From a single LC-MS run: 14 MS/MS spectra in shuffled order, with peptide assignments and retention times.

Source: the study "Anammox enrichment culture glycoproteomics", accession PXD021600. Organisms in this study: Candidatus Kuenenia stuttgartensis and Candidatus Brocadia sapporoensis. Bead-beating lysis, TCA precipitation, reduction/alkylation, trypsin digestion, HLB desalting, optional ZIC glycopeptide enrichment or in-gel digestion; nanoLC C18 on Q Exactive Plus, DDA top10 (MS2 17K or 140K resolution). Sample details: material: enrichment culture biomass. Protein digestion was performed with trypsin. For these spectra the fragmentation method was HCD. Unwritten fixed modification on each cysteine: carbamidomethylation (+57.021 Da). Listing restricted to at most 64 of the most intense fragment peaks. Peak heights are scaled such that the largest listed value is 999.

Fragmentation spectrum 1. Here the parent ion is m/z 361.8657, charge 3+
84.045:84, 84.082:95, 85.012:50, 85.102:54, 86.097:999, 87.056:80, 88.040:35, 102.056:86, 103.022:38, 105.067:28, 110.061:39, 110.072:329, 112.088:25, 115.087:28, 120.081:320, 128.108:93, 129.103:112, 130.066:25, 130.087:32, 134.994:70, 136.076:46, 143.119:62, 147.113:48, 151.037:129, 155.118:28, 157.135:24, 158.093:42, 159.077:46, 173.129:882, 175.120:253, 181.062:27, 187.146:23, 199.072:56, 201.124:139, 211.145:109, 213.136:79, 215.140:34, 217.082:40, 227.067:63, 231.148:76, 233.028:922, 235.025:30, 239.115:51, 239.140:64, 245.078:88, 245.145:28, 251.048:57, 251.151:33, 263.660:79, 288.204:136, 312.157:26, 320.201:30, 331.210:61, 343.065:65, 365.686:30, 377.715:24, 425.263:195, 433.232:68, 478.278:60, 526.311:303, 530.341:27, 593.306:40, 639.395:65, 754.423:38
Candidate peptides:
1. SIEDITHLR (confidence 0.99)
Peak labels: 84.05 (immonium E-18); 86.10 (immonium L/I); 88.04 (immonium D); 102.06 (immonium E); 110.07 (immonium H); 112.09 (immonium R-17); 158.09 (y1-17); 173.13 (a2); 175.12 (y1); 187.15 (internal IT-28); 201.12 (b2); 213.14 (y3(2+)); 215.14 (internal IT); 217.08 (internal ED-28); 227.07 (internal ED-18); 239.12 (internal TH); 245.08 (internal ED); 251.15 (internal HL); 263.66 (y4(2+)); 288.20 (y2); 312.16 (b3-18); 320.20 (y5(2+)); 377.72 (y6(2+)); 425.26 (y3); 433.23 (y7-18(2+)); 526.31 (y4); 639.40 (y5); 754.42 (y6)
tR = 46.8 min

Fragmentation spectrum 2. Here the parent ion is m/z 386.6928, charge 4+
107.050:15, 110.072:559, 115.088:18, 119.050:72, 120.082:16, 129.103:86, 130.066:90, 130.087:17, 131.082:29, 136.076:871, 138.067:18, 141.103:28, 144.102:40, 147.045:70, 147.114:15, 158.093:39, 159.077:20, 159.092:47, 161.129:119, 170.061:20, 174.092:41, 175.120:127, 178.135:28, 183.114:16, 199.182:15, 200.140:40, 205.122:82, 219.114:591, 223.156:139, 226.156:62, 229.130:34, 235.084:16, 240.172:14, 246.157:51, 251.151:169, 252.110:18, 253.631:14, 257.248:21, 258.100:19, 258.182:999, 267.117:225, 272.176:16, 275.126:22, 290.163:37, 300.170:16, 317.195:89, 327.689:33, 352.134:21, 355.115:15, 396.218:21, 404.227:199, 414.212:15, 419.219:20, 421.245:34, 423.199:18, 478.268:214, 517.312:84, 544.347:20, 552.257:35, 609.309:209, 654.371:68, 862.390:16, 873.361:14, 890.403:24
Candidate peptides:
1. HLWDSNHHLSAAR (confidence 0.90)
Peak labels: 110.07 (immonium H); 158.09 (y1-17); 159.09 (immonium W); 175.12 (y1); 223.16 (a2); 229.13 (y2-17); 246.16 (y2); 251.15 (b2); 300.17 (y3-17); 317.20 (y3); 327.69 (y6(2+)); 396.22 (y7(2+)); 404.23 (y4); 419.22 (b3-18); 517.31 (y5); 552.26 (b4); 654.37 (y6); 873.36 (b7-17)
tR = 30.5 min

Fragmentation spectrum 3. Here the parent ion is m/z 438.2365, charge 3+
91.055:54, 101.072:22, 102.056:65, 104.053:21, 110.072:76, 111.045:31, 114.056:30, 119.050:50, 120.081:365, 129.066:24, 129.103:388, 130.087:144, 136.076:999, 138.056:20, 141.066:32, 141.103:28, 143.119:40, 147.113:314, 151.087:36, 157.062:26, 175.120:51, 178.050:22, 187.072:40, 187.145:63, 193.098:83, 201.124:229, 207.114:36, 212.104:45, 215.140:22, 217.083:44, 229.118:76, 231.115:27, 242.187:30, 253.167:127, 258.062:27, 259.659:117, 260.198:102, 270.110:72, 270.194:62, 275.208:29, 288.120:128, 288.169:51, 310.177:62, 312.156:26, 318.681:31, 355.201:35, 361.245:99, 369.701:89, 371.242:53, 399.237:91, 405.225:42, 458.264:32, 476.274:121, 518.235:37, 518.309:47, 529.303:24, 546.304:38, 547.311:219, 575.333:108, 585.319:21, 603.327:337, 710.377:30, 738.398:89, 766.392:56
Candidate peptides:
1. LREFGYADTIK (confidence 0.99)
Peak labels: 102.06 (immonium E); 120.08 (immonium F); 129.10 (y1-18); 130.09 (y1-17); 136.08 (immonium Y); 147.11 (y1); 187.07 (internal AD); 187.15 (internal TI-28); 215.14 (internal TI); 217.08 (internal DT); 242.19 (y2-18); 253.17 (b2-17); 260.20 (y2); 270.11 (internal ADT-18); 270.19 (b2); 288.12 (internal ADT); 361.25 (y3); 371.24 (a3); 399.24 (b3); 458.26 (y4-18); 476.27 (y4); 518.31 (a4); 529.30 (y5-18); 546.30 (b4); 547.31 (y5); 575.33 (a5); 585.32 (b5-18); 603.33 (b5); 710.38 (y6); 738.40 (a6); 766.39 (b6)
tR = 46.1 min

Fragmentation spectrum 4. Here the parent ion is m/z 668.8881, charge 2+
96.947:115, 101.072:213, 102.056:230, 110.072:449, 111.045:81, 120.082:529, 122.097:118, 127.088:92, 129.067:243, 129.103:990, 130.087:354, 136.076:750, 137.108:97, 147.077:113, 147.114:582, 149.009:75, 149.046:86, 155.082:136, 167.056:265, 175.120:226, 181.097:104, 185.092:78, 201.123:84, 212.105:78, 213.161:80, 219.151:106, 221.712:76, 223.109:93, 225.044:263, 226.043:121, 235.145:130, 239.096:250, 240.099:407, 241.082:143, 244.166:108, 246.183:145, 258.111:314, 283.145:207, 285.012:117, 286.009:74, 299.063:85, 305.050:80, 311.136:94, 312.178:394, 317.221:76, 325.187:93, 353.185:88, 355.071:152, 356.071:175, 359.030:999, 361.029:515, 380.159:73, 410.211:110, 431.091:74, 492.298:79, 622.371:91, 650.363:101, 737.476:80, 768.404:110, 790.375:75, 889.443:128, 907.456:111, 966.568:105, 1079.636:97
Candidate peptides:
1. EQLGTAHAVIAVK (confidence 0.99)
Peak labels: 101.07 (immonium Q); 102.06 (a1); 110.07 (immonium H); 129.10 (y1-18); 130.09 (y1-17); 147.11 (y1); 240.10 (b2-18); 241.08 (b2-17); 246.18 (y2); 258.11 (b2); 317.22 (y3); 353.19 (b3-18); 410.21 (b4-18); 737.48 (y7); 790.38 (b8-18); 889.44 (b9-18); 907.46 (b9); 966.57 (y10); 1079.64 (y11)
tR = 34.8 min

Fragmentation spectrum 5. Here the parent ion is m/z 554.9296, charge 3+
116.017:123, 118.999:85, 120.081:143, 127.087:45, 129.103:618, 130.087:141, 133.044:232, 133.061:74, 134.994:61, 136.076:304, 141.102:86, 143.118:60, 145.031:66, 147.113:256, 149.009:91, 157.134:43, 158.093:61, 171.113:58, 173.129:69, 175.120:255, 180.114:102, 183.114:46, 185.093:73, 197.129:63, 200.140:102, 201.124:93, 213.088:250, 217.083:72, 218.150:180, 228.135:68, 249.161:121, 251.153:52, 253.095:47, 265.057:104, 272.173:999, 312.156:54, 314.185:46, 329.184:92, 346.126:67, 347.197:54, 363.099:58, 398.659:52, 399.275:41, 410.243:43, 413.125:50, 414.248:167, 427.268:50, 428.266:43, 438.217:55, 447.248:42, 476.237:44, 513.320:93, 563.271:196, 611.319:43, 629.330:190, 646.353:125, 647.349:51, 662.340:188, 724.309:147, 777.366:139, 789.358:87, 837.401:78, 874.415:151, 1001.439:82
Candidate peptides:
1. KANLSDCPDVSEEAK (confidence 0.99)
Peak labels: 129.10 (y1-18); 130.09 (y1-17); 133.04 (immonium C(cam)); 147.11 (y1); 183.11 (b2-17); 200.14 (b2); 201.12 (y2-17); 218.15 (y2); 312.16 (internal PDV); 314.19 (b3); 329.18 (y3-18); 346.13 (internal SEE); 347.20 (y3); 363.10 (internal SDC); 399.28 (a4); 410.24 (b4-17); 427.27 (b4); 476.24 (y4); 563.27 (y5); 611.32 (b6-18); 629.33 (b6); 662.34 (y6); 777.37 (y7); 789.36 (b7); 874.42 (y8); 1001.44 (b9)
tR = 28.1 min

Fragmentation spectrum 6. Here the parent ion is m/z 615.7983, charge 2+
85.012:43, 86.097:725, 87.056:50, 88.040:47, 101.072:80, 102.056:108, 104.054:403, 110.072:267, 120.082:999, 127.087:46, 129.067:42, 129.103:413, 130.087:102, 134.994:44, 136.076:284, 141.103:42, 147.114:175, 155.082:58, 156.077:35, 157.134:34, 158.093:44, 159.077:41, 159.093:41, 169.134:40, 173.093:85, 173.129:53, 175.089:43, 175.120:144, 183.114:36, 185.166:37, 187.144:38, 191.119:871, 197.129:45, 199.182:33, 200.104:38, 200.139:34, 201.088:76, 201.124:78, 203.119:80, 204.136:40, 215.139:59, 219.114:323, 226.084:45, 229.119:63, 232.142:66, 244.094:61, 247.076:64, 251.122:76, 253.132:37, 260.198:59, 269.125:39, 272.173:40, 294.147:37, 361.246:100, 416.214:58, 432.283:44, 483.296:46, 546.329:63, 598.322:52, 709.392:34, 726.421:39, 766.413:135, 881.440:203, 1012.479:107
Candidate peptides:
1. AFMDGYNATLK (confidence 0.99)
Peak labels: 86.10 (immonium L/I); 87.06 (immonium N); 88.04 (immonium D); 104.05 (immonium M); 120.08 (immonium F); 129.10 (y1-18); 130.09 (y1-17); 136.08 (immonium Y); 147.11 (y1); 155.08 (internal AT-18); 173.09 (internal AT); 187.14 (internal TL-28); 191.12 (a2); 197.13 (internal TL-18); 215.14 (internal TL); 219.11 (b2); 247.08 (internal MD); 260.20 (y2); 361.25 (y3); 432.28 (y4); 546.33 (y5); 709.39 (y6); 766.41 (y7); 881.44 (y8); 1012.48 (y9)
tR = 59.8 min

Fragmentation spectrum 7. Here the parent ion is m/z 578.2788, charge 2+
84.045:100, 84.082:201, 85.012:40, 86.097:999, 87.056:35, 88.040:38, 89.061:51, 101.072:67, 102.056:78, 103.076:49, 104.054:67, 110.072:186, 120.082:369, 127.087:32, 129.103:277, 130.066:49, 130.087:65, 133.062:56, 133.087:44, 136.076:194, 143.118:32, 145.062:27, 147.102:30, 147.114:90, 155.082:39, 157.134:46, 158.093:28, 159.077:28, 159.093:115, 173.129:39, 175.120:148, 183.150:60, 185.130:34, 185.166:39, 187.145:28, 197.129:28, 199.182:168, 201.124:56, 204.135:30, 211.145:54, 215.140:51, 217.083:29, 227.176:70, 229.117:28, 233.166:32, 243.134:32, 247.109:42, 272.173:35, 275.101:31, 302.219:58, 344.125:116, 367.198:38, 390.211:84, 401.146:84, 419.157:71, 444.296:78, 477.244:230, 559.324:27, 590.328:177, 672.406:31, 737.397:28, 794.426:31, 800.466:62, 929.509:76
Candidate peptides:
1. [Gln->pyro-Glu]-QYSGFLSGGTR (confidence 0.99)
Peak labels: 84.05 (a1); 86.10 (immonium L/I); 101.07 (immonium Q); 120.08 (immonium F); 136.08 (immonium Y); 145.06 (internal SG); 158.09 (y1-17); 159.08 (internal GT); 173.13 (internal LS-28); 175.12 (y1); 201.12 (internal LS); 247.11 (a2); 275.10 (b2); 344.13 (b3-18); 390.21 (y4); 401.15 (b4-18); 419.16 (b4); 477.24 (y5); 590.33 (y6); 737.40 (y7); 794.43 (y8)
Looks chimeric with: LLEGAIDGLVR [z=2] - 227.18 (b2); 444.30 (y4); 559.32 (y5); 672.41 (y6); 800.47 (y8); 929.51 (y9)
tR = 74.2 min

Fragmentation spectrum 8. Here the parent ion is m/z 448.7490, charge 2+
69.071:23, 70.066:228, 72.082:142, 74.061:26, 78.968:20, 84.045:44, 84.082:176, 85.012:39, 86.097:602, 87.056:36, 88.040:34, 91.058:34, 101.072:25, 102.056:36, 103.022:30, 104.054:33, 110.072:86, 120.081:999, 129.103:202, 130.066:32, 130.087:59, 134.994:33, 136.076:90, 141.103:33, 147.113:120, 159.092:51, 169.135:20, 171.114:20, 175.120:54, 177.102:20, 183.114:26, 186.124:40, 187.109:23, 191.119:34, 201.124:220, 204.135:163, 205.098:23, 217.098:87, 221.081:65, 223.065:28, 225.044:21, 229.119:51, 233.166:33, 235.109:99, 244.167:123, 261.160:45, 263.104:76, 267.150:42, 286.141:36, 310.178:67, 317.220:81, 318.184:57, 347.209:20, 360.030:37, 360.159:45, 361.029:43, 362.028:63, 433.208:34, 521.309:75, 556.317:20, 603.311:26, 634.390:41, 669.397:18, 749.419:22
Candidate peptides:
1. FDIGFIGK (confidence 0.99)
Peak labels: 84.08 (immonium K-17); 86.10 (immonium L/I); 88.04 (immonium D); 120.08 (immonium F); 129.10 (y1-18); 130.09 (y1-17); 147.11 (y1); 171.11 (internal IG); 177.10 (internal GF-28); 186.12 (y2-18); 187.11 (y2-17); 201.12 (internal DI-28); 204.14 (y2); 205.10 (internal GF); 229.12 (internal DI); 235.11 (a2); 261.16 (y5(2+)); 263.10 (b2); 286.14 (internal DIG); 317.22 (y3); 318.18 (internal IGF); 433.21 (b4); 521.31 (y5); 634.39 (y6); 749.42 (y7)
tR = 72.6 min

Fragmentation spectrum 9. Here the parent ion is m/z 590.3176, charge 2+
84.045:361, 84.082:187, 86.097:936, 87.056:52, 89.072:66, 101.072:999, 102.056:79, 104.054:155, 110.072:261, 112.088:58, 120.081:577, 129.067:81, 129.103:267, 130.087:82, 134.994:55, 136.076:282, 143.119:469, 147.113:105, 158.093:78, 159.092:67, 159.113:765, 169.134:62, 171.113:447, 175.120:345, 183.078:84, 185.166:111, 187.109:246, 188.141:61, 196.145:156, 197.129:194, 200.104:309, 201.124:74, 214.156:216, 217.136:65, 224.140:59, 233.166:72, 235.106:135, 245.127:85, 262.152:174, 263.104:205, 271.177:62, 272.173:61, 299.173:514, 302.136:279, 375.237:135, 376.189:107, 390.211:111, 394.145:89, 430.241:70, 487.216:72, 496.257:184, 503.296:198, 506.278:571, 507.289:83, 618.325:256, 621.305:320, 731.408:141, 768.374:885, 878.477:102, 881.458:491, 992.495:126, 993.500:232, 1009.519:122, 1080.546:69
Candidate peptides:
1. VAQIFDMISR (confidence 0.99)
Peak labels: 84.05 (immonium Q-17); 86.10 (immonium L/I); 101.07 (immonium Q); 104.05 (immonium M); 112.09 (immonium R-17); 120.08 (immonium F); 143.12 (a2); 158.09 (y1-17); 171.11 (b2); 175.12 (y1); 200.10 (internal AQ); 201.12 (internal IS); 245.13 (y2-17); 262.15 (y2); 263.10 (internal FD); 271.18 (a3); 299.17 (b3); 375.24 (y3); 376.19 (internal IFD); 394.15 (internal FDM); 496.26 (y8-18(2+)); 506.28 (y4); 621.31 (y5); 768.37 (y6); 881.46 (y7); 992.50 (y8-17); 1009.52 (y8); 1080.55 (y9)
tR = 76.6 min

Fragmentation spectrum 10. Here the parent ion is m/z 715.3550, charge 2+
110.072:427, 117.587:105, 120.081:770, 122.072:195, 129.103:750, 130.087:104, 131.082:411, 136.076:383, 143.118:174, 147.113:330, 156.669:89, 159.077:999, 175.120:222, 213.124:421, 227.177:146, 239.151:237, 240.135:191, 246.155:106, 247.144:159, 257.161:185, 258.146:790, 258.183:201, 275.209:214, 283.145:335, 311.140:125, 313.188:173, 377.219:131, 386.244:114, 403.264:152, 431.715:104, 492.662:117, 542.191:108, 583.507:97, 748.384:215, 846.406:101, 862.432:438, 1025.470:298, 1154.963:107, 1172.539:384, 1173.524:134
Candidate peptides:
1. SAVFYNSEEQKK (confidence 0.99)
Peak labels: 120.08 (immonium F); 129.10 (y1-18); 130.09 (y1-17); 131.08 (a2); 136.08 (immonium Y); 147.11 (y1); 159.08 (b2); 240.14 (b3-18); 247.14 (internal VF); 257.16 (internal QK); 258.15 (b3); 258.18 (y2-17); 275.21 (y2); 283.15 (internal FY-28); 311.14 (internal FY); 386.24 (y3-17); 403.26 (y3); 431.72 (y7(2+)); 748.38 (y6); 862.43 (y7); 1025.47 (y8); 1172.54 (y9)
tR = 20.2 min

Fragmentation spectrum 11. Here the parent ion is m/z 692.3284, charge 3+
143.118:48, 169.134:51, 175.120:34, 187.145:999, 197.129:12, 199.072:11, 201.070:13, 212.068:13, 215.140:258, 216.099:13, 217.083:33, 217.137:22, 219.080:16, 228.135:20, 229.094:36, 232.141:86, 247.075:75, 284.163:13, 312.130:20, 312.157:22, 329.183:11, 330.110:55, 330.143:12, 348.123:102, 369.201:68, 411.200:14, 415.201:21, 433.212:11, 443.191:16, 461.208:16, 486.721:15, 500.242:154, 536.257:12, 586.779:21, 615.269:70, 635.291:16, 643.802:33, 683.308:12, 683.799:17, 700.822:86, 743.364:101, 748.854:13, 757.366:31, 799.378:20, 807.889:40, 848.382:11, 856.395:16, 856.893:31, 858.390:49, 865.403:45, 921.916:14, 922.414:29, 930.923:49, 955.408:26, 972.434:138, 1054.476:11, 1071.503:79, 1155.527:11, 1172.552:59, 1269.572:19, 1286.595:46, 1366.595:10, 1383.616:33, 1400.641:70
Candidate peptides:
1. TLMDTINNTVNDKDMHGR (confidence 0.99)
Peak labels: 175.12 (y1); 187.15 (a2); 197.13 (b2-18); 199.07 (internal DT-18); 215.14 (b2); 216.10 (internal NT); 217.08 (internal DT); 219.08 (internal MD-28); 228.14 (internal IN); 229.09 (internal NN); 232.14 (y2); 247.08 (internal MD); 312.13 (internal NNT-18); 329.18 (internal TIN); 330.11 (internal MDT-18); 330.14 (internal NNT); 348.12 (internal MDT); 369.20 (y3); 433.21 (a4); 461.21 (b4); 486.72 (y8(2+)); 500.24 (y4); 536.26 (y9(2+)); 586.78 (y10(2+)); 615.27 (y5); 635.29 (y11-17(2+)); 643.80 (y11(2+)); 700.82 (y12(2+)); 743.36 (y6); 748.85 (y13-17(2+)); 757.37 (y13(2+)); 799.38 (y14-17(2+)); 807.89 (y14(2+)); 856.40 (y15-18(2+)); 856.89 (y15-17(2+)); 858.39 (y7); 865.40 (y15(2+)); 921.92 (y16-18(2+)); 922.41 (b16(2+)); 930.92 (y16(2+)); 955.41 (y8-17); 972.43 (y8); 1054.48 (y9-17); 1071.50 (y9); 1155.53 (y10-17); 1172.55 (y10); 1269.57 (y11-17); 1286.60 (y11); 1383.62 (y12-17); 1400.64 (y12)
tR = 62.3 min

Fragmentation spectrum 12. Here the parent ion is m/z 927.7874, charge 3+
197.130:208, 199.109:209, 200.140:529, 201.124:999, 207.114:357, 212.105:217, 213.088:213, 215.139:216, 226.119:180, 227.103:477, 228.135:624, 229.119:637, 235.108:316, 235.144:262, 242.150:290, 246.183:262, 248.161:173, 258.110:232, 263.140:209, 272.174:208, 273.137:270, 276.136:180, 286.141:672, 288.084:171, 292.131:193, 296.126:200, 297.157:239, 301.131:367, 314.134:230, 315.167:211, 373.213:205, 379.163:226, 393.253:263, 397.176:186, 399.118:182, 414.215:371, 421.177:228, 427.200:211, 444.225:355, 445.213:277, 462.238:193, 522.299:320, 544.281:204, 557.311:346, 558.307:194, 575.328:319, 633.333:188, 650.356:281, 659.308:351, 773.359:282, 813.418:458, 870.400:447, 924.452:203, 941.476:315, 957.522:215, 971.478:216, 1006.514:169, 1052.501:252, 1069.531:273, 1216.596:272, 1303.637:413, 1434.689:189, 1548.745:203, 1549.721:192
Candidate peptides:
1. QVSFIPESTMLNMSFQQYQEFVK (confidence 0.99)
Peak labels: 197.13 (y3(2+)); 200.14 (a2); 228.14 (b2); 246.18 (y2); 296.13 (internal PES-18); 297.16 (b3-18); 314.13 (internal PES); 315.17 (b3); 393.25 (y3); 421.18 (internal YQE); 444.23 (b4-18); 445.21 (b4-17); 462.24 (b4); 522.30 (y4); 557.31 (b5-18); 558.31 (b5-17); 575.33 (b5); 633.33 (y5-17); 650.36 (y5); 659.31 (internal PESTML); 813.42 (y6); 924.45 (y7-17); 941.48 (y7); 971.48 (b9-18); 1052.50 (y8-17); 1069.53 (y8); 1216.60 (y9); 1303.64 (y10); 1434.69 (y11); 1548.75 (y12)
tR = 104.6 min

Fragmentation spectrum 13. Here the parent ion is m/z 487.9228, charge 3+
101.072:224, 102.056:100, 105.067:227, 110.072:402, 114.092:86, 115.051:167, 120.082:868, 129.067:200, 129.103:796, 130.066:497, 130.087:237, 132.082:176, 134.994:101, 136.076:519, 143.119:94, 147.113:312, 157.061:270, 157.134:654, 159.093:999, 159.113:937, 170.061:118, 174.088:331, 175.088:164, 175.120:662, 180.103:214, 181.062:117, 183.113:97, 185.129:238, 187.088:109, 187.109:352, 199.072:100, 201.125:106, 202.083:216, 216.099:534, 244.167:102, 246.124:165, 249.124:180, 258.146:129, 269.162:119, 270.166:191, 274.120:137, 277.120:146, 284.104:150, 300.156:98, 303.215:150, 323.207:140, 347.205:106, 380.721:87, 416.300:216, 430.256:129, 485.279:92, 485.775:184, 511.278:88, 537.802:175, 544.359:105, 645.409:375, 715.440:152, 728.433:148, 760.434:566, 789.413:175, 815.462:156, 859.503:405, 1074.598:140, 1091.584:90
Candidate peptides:
1. NSWSQVDTQLKR (confidence 0.99)
Peak labels: 101.07 (immonium Q); 159.09 (immonium W); 174.09 (a2); 175.12 (y1); 202.08 (b2); 303.22 (y2); 323.21 (y5(2+)); 380.72 (y6(2+)); 416.30 (y3); 430.26 (y7(2+)); 485.28 (y8-18(2+)); 485.78 (y8-17(2+)); 537.80 (y9(2+)); 544.36 (y4); 645.41 (y5); 760.43 (y6); 859.50 (y7); 1074.60 (y9)
Looks chimeric with: SVAIFESPEVQKK [z=3] - 147.11 (y1); 187.11 (b2); 258.15 (b3); 728.43 (y6); 815.46 (y7); 1091.58 (y9)
tR = 41.3 min

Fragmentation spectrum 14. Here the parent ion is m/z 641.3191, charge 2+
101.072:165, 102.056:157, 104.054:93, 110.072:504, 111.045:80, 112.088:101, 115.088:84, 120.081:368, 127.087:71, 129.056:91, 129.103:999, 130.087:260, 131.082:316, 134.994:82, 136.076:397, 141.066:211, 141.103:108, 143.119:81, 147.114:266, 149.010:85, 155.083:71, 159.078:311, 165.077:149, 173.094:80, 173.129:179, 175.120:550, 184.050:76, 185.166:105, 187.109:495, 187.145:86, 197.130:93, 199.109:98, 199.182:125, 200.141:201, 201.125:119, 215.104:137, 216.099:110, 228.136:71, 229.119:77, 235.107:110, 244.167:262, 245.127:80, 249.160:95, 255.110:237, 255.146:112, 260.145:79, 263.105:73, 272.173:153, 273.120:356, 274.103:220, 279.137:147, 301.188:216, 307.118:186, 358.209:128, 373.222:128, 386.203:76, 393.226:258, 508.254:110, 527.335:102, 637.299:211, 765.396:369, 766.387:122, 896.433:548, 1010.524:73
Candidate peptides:
1. GTNIMKEDAFR (confidence 0.99)
Peak labels: 102.06 (immonium E); 104.05 (immonium M); 112.09 (immonium R-17); 120.08 (immonium F); 131.08 (a2); 141.07 (b2-18); 159.08 (b2); 175.12 (y1); 245.13 (a3); 255.11 (b3-18); 273.12 (b3); 358.21 (a4); 386.20 (b4); 393.23 (y3); 508.25 (y4); 637.30 (y5); 765.40 (y6); 896.43 (y7)
tR = 36.7 min